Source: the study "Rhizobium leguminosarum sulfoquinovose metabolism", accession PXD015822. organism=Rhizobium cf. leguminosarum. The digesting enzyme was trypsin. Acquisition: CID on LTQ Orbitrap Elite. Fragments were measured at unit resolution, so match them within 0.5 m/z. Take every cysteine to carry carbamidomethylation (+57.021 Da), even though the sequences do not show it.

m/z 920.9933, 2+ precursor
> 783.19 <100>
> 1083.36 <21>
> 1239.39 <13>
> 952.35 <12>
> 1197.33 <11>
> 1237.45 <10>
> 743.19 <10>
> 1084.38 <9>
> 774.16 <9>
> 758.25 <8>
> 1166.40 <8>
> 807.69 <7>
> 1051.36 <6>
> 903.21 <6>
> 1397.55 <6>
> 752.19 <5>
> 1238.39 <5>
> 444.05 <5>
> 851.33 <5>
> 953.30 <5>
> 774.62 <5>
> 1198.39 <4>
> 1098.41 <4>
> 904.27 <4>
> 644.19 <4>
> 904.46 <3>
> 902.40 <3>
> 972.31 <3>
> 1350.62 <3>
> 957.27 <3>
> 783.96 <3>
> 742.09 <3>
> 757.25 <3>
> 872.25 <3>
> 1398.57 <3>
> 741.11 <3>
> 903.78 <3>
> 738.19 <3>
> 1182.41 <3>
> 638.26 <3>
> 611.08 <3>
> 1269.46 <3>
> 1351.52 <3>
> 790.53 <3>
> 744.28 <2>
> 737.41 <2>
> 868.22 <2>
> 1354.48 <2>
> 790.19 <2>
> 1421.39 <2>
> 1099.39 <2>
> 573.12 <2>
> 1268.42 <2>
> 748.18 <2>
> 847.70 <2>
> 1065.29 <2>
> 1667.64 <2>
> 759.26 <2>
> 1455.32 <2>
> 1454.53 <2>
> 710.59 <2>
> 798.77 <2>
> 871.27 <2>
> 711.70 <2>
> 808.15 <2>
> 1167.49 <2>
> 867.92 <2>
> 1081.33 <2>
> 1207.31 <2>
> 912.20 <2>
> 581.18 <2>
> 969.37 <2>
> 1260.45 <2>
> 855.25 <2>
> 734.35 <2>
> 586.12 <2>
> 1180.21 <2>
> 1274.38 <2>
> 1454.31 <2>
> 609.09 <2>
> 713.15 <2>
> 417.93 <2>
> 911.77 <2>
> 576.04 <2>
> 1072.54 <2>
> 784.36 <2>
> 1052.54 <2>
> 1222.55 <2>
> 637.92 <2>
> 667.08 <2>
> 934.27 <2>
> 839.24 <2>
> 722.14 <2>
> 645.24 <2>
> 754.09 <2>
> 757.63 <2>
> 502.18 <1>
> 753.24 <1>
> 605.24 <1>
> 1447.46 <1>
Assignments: y4 at 444.05; y6 at 638.26; y7 at 752.19; y7 M+1 at 753.24; y14^2 at 757.25; b7 at 790.19; y8 at 851.33; y9 at 952.35; y9 M+1 at 953.30; b9-H2O at 972.31; y10 at 1051.36; y10 M+1 at 1052.54; y11 at 1166.40; y11 M+1 at 1167.49; y12 at 1237.45; y12 M+1 at 1238.39; y13 at 1350.62; y13 M+1 at 1351.52; b13 at 1397.55; b13 M+1 at 1398.57
Candidate peptides:
1. LLTYLADVTVNGHPEAK (prob. 0.99)
Modifications: none; Calculated monoisotopic mass: 1839.9731 Da; Matched intensity: 21%; Bonds covered: 10 of 16; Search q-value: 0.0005; Neutral mass: 1839.972 Da